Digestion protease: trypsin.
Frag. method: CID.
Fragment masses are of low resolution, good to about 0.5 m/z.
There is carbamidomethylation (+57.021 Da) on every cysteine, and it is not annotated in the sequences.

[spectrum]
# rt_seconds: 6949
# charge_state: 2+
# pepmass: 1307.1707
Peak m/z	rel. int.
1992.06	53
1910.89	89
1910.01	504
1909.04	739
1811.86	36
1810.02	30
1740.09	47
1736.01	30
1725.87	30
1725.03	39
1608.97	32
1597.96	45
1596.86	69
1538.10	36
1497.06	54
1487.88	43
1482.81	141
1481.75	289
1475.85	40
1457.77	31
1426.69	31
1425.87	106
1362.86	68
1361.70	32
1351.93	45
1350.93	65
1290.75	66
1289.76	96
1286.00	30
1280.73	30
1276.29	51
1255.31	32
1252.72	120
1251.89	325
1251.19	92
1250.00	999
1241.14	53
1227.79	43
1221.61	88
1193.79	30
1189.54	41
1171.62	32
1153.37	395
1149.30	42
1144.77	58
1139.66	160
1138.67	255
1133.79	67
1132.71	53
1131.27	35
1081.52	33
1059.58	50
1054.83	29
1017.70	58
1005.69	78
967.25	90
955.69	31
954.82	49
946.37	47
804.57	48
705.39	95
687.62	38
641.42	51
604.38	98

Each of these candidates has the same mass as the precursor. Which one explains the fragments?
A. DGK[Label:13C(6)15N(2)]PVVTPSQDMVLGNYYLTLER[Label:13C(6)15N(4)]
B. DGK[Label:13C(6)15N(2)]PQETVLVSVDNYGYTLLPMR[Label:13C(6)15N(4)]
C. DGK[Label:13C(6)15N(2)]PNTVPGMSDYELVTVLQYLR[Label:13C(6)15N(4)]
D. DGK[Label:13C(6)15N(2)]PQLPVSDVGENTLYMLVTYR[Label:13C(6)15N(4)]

The answer is DGK[Label:13C(6)15N(2)]PVVTPSQDMVLGNYYLTLER[Label:13C(6)15N(4)], option A. How many b and y ions does each candidate match? 25 for A, 4 for B, 8 for C and 6 for D.

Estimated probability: 99%
Assigned peaks: y22 2+ 1250.00; y16 1909.04; y16 13C 1910.01; y20 2+ 1153.37; y10 1251.89; y12 1481.75; y9 1138.67; y9 13C 1139.66; y12 13C 1482.81; y10 13C 1252.72; b6 604.38; b7 705.39; y7 967.25; y21 2+ 1221.61; y17 2+ 1005.69; y13 1596.86; b13 1362.86; y11 1350.93; b10 1017.70; b11 1132.71; y17-H2O 1992.06; y5 641.42; y6 804.57; y11 13C 1351.93; y13 13C 1597.96; b14 1475.85; y14 1725.03; b7-H2O 687.62; y15 1811.86; y8 1081.52; b14-H2O 1457.77; b17 1810.02; y14 13C 1725.87